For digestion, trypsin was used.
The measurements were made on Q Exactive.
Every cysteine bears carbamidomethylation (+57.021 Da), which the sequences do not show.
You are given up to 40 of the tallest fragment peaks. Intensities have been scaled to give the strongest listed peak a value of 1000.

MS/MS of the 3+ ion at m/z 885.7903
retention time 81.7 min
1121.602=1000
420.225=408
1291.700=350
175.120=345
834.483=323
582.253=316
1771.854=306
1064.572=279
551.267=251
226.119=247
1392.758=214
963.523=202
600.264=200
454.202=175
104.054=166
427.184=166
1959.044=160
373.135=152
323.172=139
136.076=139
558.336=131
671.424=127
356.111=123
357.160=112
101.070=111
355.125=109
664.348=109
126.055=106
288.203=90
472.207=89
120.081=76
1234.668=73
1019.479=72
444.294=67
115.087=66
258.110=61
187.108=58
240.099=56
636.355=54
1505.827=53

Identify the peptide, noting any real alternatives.
QEDVQPPPQMITGIGTEYINGVIR (near certain)

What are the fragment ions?
y(10) 1121.602 | int(QPPP) 420.225 | y(12) 1291.700 | y(1) 175.120 | y(7) 834.483 | b(5)-H2O 582.253 | y(9) 1064.572 | int(PPPQM) 551.267 | int(QP) 226.119 | y(13) 1392.758 | y(8) 963.523 | b(5) 600.264 | b(4)-H2O 454.202 | immonium M 104.054 | y(18) 1959.044 | b(3) 373.135 | int(QPP) 323.172 | immonium Y 136.076 | y(5) 558.336 | y(6) 671.424 | b(3)-NH3 356.111 | int(PQM) 357.160 | a(1) 101.070 | b(3)-H2O 355.125 | int(PPPQMI) 664.348 | y(2) 288.203 | b(4) 472.207 | y(11) 1234.668 | b(9) 1019.479 | y(4) 444.294 | b(2) 258.110 | b(2)-H2O 240.099 | y(14) 1505.827

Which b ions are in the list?
b2, b3, b4, b5 and b9.

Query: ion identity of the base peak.
mz=1121.602; ion=y(10); description=the last 10 residues (GTEYINGVIR), charge 1+

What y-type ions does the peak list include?
y1, y2, y4, y5, y6, y7, y8, y9, y10, y11, y12, y13, y14 and y18.

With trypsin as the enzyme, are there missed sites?
No missed cleavages.